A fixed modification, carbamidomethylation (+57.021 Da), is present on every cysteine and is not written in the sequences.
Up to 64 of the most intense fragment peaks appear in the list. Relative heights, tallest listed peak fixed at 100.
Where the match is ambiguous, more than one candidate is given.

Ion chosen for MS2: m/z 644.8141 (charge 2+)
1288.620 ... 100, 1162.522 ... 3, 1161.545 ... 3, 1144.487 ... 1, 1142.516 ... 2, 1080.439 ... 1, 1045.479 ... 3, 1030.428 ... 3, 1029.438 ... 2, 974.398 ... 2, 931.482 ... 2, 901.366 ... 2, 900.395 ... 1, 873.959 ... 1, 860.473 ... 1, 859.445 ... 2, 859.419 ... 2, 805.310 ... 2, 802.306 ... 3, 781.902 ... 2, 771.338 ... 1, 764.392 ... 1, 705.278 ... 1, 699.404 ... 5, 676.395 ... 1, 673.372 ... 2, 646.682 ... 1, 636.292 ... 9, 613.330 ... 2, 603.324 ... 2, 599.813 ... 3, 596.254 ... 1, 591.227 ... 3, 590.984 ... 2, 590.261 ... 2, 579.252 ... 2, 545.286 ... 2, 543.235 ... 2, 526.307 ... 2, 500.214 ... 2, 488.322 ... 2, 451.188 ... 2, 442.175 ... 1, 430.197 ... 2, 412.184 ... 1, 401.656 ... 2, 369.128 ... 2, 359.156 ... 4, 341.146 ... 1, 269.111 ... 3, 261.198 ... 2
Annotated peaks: 1288.620 prec | 636.292 prec-NH3++ | 699.404 y7 | 359.156 b3 | 1045.479 y10 | 802.306 b7 | 451.188 b8++ | 859.445 y8 | 401.656 b7++ | 430.197 b4 | 1029.438 b10 | 901.366 b8 | 1142.516 b11 | 341.146 b3-H2O | 412.184 b4-H2O
Rank 1: KDDACPDVAGLK (prob. 99%)
Molecular formula: C53H89N15O20S; Calculated mass: 1287.6129 Da; Precursor error: +0.6 ppm; Explained intensity: 68%; Backbone bonds with an ion: 8 of 11; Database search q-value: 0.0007; Specificity: one end was not made by the enzyme

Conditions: Sample organism: Flavobacterium johnsoniae. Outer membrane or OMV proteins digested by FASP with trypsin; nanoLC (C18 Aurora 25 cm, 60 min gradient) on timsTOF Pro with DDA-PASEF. Recorded for this sample: medium: CYE medium. For digestion, trypsin was used. Instrument = timsTOF Pro.